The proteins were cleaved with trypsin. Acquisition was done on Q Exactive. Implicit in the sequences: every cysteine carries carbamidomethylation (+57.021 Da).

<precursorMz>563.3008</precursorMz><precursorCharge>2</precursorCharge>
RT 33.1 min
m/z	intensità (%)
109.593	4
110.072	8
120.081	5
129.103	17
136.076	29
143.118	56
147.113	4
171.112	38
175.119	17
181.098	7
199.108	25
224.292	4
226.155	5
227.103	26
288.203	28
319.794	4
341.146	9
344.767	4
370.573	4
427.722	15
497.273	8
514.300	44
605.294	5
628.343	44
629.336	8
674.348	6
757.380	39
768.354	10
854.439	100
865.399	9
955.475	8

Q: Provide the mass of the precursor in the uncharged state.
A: It is 1124.587 Da, since (m/z − 1.00728) × 2 gives that value.

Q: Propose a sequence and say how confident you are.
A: GLTPENPELR
Confidence in the match: 99%

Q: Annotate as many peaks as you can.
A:
ion	m/z
a2	143.12
b2	171.11
y1	175.12
int(TP-18)	181.10
int(TP)	199.11
int(PE)	227.10
y2	288.20
int(PEN)	341.15
y7^2	427.72
y4-17	497.27
y4	514.30
y5	628.34
y6	757.38
y7	854.44
y8	955.48

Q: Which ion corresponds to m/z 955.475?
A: The peak at m/z 955.475 comes from y8, that is, the last 8 residues (TPENPELR), charge 1+.

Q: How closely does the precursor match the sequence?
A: Calculated m/z: 563.2986; error: +4.0 ppm.

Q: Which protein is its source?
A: Pyruvate ferredoxin/flavodoxin oxidoreductase (TPE_0803, S6A867, Treponema pedis), residues 201 to 210.

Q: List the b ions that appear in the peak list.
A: b2.